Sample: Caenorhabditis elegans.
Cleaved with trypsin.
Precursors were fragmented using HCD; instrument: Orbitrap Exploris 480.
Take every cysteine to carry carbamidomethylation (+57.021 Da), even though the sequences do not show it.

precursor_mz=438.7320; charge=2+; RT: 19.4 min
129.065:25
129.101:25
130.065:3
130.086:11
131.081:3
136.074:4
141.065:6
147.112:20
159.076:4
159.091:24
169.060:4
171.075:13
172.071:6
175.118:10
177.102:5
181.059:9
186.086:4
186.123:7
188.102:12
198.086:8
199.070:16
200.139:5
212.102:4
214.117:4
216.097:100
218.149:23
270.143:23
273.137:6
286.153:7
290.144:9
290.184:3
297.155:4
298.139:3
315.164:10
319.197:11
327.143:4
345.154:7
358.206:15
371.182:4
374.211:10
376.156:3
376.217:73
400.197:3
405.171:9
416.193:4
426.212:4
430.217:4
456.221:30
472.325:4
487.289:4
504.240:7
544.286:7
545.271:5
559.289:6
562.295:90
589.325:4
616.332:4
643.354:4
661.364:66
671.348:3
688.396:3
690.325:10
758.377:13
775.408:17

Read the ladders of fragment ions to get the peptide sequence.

The precursor ion (m/z 438.7320, charge 2+) has a neutral mass of 875.449 Da.

y ladder (C-terminus first), start = water + proton (19.018):
y1 147.112: +128.094 = K
y2 218.149: +71.037 = A
y3 319.197: +101.048 = T
y4 376.217: +57.020 = G
y5 562.295: +186.078 = W
y6 661.364: +99.069 = V
y7 775.408: +114.044 = N
MH+ minus the last y ion: 101.05 = T

b fragments, read from the N-terminus, starting with one proton (1.007):
b2 216.097: +215.090 = maybe N + T, or Q + S; order not shown
b3 315.164: +99.067 = V

This spectrum was matched to TNVWGTAK, which has a computed mass of 875.450 Da.

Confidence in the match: 99%
Peak assignments:
216.097	b2
562.295	y5
376.217	y4
661.364	y6
129.101	y1-H2O
159.091	W immonium
218.149	y2
147.112	y1
775.408	y7
199.070	b2-NH3
358.206	y4-H2O
758.377	y7-NH3
188.102	a2
319.197	y3
130.086	y1-NH3
315.164	b3
198.086	b2-H2O
544.286	y5-H2O
186.123	int(NV-CO)
286.153	int(VW)
345.154	int(WGT)
141.065	int(GT-H2O)
273.137	y5-NH3++
200.139	y2-H2O
545.271	y5-NH3
159.076	int(GT)
297.155	b3-H2O
416.193	int(WGTA)
643.354	y6-H2O
327.143	int(WGT-H2O)
214.117	int(NV)
430.217	precursor-NH3++
298.139	b3-NH3
400.197	int(NVW)
131.081	int(GT-CO)